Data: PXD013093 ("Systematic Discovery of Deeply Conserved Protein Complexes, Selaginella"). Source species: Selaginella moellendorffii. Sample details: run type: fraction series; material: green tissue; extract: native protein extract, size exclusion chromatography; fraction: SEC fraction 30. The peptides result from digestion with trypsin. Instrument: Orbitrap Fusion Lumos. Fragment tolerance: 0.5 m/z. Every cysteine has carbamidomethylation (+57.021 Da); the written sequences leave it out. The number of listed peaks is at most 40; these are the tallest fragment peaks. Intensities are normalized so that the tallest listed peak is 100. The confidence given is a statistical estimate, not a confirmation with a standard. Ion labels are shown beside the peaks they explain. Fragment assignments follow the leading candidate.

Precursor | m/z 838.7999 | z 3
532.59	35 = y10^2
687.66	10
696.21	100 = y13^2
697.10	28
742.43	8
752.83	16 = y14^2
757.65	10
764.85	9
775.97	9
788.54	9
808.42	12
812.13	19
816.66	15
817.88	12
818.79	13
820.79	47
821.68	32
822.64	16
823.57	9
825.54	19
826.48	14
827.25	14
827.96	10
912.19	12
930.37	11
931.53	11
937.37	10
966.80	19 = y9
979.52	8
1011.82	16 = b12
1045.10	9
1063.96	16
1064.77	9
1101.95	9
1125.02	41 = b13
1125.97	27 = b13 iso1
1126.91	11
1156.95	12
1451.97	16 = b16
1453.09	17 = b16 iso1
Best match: SGGLLGGIVSGLLPDDPPELNPVLGK, probability 60%; anything else, probability 40%
Observed mass: 2513.378 Da